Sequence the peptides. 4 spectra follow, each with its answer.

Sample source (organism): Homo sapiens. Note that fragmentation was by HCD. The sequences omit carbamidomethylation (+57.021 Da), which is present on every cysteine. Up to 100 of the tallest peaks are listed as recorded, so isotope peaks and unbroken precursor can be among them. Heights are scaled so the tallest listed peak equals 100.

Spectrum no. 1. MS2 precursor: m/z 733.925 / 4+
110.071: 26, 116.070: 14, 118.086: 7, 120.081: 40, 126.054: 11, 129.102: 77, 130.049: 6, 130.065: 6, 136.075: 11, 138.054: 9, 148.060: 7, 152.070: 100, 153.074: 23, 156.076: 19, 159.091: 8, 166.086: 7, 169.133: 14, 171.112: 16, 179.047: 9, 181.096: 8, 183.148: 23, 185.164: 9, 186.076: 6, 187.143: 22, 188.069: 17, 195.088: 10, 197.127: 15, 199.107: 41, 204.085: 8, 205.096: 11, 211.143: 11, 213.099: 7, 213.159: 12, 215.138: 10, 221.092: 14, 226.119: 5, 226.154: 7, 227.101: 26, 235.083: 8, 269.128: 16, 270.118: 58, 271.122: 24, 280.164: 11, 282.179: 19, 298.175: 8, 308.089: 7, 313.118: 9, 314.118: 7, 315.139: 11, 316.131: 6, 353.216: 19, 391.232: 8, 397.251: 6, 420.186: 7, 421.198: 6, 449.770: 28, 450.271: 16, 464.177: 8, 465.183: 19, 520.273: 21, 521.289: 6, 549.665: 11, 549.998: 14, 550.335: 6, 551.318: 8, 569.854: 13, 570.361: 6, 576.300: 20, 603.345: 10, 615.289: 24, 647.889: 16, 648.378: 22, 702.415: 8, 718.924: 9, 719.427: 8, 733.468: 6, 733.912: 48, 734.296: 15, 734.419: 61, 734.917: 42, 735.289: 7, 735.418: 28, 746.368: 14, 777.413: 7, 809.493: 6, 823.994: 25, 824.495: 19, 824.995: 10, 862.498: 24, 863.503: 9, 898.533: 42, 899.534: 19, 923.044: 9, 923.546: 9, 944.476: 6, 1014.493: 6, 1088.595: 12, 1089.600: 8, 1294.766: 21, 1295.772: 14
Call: TIKPPPVEPEPTPIAAPVTVPVVGKKAEA
P(correct): 0.90
Source protein: Titin (TTN, Q8WZ42) | Residues whose order the peaks leave open: T1-I2, K3-E8, P9-E10, P11-T12, P13-I14, P17-V20, P21-V22, G24-A29
Peak identities: {"603.35": "y6+", "702.42": "y7+ +V", "898.53": "y9+ +PV", "449.77": "y9++", "1294.77": "y13+", "647.89": "y13++", "718.92": "y15++ +AA", "823.99": "y17++ +PI", "549.67": "y17+++", "923.04": "y19++ +PT", "215.14": "b2+ +TI", "862.50": "b8+", "1088.60": "b10+ +PE", "197.13": "b2-H2O+", "187.14": "a2+", "280.16": "int(PVT-H2O)", "282.18": "int(PIA)", "298.18": "int(PVT)", "353.22": "int(PIAA)", "391.23": "int(PPPV)", "450.27": "int(PIAAP)", "520.27": "int(PPPVE)", "551.32": "int(PTPIAA)", "550.00": "y17+++ M+1", "550.34": "y17+++ M+2", "719.43": "y15++ M+1", "824.50": "y17++ M+1", "825.00": "y17++ M+2", "863.50": "b8+ M+1", "899.53": "y9+ M+1", "923.55": "y19++ M+1", "1089.60": "b10+ M+1", "1295.77": "y13+ M+1"}

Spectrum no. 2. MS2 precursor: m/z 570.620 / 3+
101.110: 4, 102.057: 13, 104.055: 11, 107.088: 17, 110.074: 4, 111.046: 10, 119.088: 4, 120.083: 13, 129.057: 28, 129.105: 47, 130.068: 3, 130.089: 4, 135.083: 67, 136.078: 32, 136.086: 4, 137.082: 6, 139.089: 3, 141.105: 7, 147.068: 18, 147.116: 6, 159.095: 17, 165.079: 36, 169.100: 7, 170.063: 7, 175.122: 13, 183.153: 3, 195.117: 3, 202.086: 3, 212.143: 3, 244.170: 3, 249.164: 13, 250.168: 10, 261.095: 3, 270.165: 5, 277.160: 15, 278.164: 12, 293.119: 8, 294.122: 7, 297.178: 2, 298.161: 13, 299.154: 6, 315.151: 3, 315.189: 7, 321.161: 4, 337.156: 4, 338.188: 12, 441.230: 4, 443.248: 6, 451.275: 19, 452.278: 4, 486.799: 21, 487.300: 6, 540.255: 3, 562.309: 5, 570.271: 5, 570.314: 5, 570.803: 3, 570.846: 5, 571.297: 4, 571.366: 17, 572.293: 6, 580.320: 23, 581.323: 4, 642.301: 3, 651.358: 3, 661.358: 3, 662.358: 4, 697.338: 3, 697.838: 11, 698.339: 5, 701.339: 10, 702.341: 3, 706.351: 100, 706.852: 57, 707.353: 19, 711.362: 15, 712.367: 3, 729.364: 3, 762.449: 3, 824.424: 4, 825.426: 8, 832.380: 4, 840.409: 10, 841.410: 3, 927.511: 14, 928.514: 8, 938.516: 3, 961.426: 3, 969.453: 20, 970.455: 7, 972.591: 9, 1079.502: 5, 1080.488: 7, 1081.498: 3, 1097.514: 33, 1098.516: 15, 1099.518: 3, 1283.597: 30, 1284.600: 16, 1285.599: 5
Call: (+42.01)-QKKWQEEMELYR
P(correct): 0.99
Source protein: Apolipoprotein A-I (APOA1, P02647) | Residues whose order the peaks leave open: Q1-K2
Peak identities: {"175.12": "y1+ +R", "338.19": "y2+ +Y", "451.28": "y3+ +L", "580.32": "y4+ +E", "711.36": "y5+ +M", "840.41": "y6+ +E", "969.45": "y7+ +E", "1097.51": "y8+ +Q", "1283.60": "y9+ +W", "642.30": "y9++", "706.35": "y10++ +K", "321.16": "y2-NH3+", "562.31": "y4-H2O+", "1079.50": "y8-H2O+", "1080.49": "y8-NH3+", "540.26": "y8-H2O++", "697.84": "y10-NH3++", "249.16": "int(LY-CO)", "261.10": "int(EM)", "277.16": "int(LY)", "315.15": "int(WQ)", "315.19": "int(KW)", "443.25": "int(KWQ)", "572.29": "int(KWQE)", "101.11": "imm. K", "102.06": "imm. E", "104.06": "imm. M", "136.08": "imm. Y", "159.10": "imm. W", "137.08": "imm. Y M+1", "452.28": "y3+ M+1", "581.32": "y4+ M+1", "698.34": "y10-NH3++ M+1", "706.85": "y10++ M+1", "707.35": "y10++ M+2", "712.37": "y5+ M+1", "841.41": "y6+ M+1", "970.46": "y7+ M+1", "1081.50": "y8-NH3+ M+1", "1098.52": "y8+ M+1", "1099.52": "y8+ M+2", "1284.60": "y9+ M+1", "1285.60": "y9+ M+2"}

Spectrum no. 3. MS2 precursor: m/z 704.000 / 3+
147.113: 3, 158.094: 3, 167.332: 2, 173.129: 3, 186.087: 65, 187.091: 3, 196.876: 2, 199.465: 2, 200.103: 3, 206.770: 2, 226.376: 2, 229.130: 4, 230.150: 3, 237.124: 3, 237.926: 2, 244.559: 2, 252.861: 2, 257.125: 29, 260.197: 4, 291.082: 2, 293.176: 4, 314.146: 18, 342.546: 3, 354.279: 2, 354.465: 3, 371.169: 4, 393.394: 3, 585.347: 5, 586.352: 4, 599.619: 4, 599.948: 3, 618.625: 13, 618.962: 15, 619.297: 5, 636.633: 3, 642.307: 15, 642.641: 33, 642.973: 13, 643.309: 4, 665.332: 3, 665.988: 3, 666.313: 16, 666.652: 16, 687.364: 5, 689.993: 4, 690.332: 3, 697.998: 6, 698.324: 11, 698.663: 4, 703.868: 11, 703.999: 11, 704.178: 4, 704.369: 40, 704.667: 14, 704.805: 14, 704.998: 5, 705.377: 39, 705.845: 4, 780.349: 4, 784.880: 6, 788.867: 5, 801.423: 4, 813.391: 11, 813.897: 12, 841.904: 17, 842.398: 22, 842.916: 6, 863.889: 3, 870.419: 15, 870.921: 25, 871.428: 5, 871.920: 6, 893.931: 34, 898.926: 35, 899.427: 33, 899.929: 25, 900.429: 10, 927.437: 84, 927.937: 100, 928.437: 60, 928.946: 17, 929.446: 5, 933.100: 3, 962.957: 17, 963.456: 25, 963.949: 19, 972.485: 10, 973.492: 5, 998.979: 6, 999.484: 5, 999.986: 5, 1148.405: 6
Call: (+43.01)-AAAGGGGGGGRYYGGGSEGGRAPK
P(correct): 0.90
Source protein: Heterogeneous nuclear ribonucleoprotein L (HNRNPL, P14866) | Residues whose order the peaks leave open: G9-Y13, S17-E18, G19-P23
Peak identities: {"147.11": "y1+ +K", "585.35": "y6+", "293.18": "y6++", "801.42": "y8+ +SE", "972.49": "y11+ +GGG", "784.88": "y16++", "813.39": "y17++ +G", "841.90": "y18++ +G", "870.42": "y19++ +G", "898.93": "y20++ +G", "927.44": "y21++ +G", "618.63": "y21+++", "962.96": "y22++ +A", "642.31": "y22+++", "665.99": "y23+++ +A", "186.09": "b2+ +(+43.01)-AA", "257.13": "b3+ +A", "314.15": "b4+ +G", "371.17": "b5+ +G", "158.09": "a2+", "229.13": "a3+", "698.00": "p-H2O+++", "698.32": "p-NH3+++", "704.00": "p+++", "200.10": "int(AAG)", "187.09": "b2+ M+1", "586.35": "y6+ M+1", "618.96": "y21+++ M+1", "619.30": "y21+++ M+2", "642.64": "y22+++ M+1", "642.97": "y22+++ M+2", "643.31": "y22+++ M+3", "698.66": "p-NH3+++ M+1", "813.90": "y17++ M+1", "842.40": "y18++ M+1", "870.92": "y19++ M+1", "871.43": "y19++ M+2", "899.43": "y20++ M+1", "899.93": "y20++ M+2", "900.43": "y20++ M+3", "927.94": "y21++ M+1", "928.44": "y21++ M+2", "928.95": "y21++ M+3", "963.46": "y22++ M+1", "973.49": "y11+ M+1"}

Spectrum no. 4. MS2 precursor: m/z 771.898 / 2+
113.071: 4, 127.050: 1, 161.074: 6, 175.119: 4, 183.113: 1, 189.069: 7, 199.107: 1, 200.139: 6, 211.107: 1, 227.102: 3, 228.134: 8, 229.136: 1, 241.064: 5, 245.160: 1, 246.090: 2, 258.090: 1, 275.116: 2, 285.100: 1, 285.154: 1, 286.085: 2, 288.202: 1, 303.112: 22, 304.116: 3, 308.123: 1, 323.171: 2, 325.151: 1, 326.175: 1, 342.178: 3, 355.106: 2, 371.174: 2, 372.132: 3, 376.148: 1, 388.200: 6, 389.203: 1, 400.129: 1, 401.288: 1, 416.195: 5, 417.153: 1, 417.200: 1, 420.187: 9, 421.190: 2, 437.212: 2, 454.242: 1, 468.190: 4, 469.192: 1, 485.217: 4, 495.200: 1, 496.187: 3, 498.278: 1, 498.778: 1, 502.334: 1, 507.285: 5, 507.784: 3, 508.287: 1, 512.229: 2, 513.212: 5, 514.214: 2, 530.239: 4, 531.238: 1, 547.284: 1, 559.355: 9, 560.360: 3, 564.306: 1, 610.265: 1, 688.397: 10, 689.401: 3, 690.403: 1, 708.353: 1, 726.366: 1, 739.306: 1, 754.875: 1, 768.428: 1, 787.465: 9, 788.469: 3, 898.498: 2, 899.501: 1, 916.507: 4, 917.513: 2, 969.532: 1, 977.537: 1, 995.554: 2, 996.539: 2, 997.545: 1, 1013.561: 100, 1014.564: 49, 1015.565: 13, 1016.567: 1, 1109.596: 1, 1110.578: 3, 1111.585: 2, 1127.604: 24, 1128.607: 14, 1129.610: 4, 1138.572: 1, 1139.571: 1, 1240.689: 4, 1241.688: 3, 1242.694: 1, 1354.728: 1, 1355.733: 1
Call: GMNLNPEVEGTLIR
P(correct): 0.99
Source protein: Ribosome-recycling factor, mitochondrial (MRRF, Q96E11) | Residues whose order the peaks leave open: G1-M2
Peak identities: {"175.12": "y1+ +R", "288.20": "y2+ +I", "401.29": "y3+ +L", "502.33": "y4+ +T", "559.36": "y5+ +G", "688.40": "y6+ +E", "787.47": "y7+ +V", "916.51": "y8+ +E", "1013.56": "y9+ +P", "507.29": "y9++", "1127.60": "y10+ +N", "564.31": "y10++", "1240.69": "y11+ +L", "1354.73": "y12+ +N", "189.07": "b2+ +GM", "303.11": "b3+ +N", "416.20": "b4+ +L", "530.24": "b5+ +N", "898.50": "y8-H2O+", "995.55": "y9-H2O+", "996.54": "y9-NH3+", "498.28": "y9-H2O++", "1109.60": "y10-H2O+", "1110.58": "y10-NH3+", "285.10": "b3-H2O+", "286.09": "b3-NH3+", "512.23": "b5-H2O+", "513.21": "b5-NH3+", "610.27": "b6-NH3+", "739.31": "b7-NH3+", "161.07": "a2+", "275.12": "a3+", "388.20": "a4+", "199.11": "int(PE-CO)", "200.14": "int(NL-CO)", "227.10": "int(PE)", "228.13": "int(NL)", "246.09": "int(MN)", "342.18": "int(NLN)", "229.14": "int(NL) M+1", "304.12": "b3+ M+1", "389.20": "a4+ M+1", "417.20": "b4+ M+1", "498.78": "y9-H2O++ M+1", "507.78": "y9++ M+1", "508.29": "y9++ M+2", "514.21": "b5-NH3+ M+1", "531.24": "b5+ M+1", "560.36": "y5+ M+1", "689.40": "y6+ M+1", "690.40": "y6+ M+2", "788.47": "y7+ M+1", "899.50": "y8-H2O+ M+1", "917.51": "y8+ M+1", "997.55": "y9-NH3+ M+1", "1014.56": "y9+ M+1", "1015.57": "y9+ M+2", "1016.57": "y9+ M+3", "1111.59": "y10-NH3+ M+1", "1128.61": "y10+ M+1", "1129.61": "y10+ M+2", "1241.69": "y11+ M+1", "1242.69": "y11+ M+2", "1355.73": "y12+ M+1"}